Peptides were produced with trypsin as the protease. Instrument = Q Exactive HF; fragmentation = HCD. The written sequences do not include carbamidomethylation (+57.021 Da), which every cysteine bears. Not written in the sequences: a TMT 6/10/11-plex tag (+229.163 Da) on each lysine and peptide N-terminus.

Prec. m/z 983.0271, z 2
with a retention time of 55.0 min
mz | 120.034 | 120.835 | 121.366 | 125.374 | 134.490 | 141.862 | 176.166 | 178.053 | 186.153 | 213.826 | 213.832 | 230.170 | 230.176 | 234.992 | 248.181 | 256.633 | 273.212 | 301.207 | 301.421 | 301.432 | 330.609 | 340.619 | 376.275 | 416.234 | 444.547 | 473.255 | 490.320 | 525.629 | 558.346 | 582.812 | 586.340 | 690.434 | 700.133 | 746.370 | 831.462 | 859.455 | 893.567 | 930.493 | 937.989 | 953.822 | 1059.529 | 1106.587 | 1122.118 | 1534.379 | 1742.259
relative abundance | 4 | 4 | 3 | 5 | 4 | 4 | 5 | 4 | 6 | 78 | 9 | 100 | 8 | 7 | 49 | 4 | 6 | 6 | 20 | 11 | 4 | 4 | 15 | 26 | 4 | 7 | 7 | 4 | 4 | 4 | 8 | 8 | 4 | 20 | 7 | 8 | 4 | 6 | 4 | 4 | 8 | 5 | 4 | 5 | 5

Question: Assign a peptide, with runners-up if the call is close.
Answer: ADGLCLAESETVNK [99%]

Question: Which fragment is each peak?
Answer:
  230.170 cleaved tag
  273.212 a1
  301.207 b1
  376.275 y1
  416.234 b2
  473.255 b3
  490.320 y2
  558.346 a4
  586.340 b4
  690.434 y4
  746.370 b5
  831.462 a6
  859.455 b6
  930.493 b7
  1059.529 b8
  1106.587 y8

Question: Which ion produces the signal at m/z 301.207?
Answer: Peak m/z 301.207 -> b1: the first residue (A), charge 1+.

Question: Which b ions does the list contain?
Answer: b1, b2, b3, b4, b5, b6, b7 and b8.

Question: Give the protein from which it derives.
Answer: Ankyrin repeat and LEM domain-containing protein 2 (Ankle2, Q6P1H6), residues 290 to 303.

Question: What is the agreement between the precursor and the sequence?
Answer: Error in ppm: +5.4 (calculated m/z 983.0218).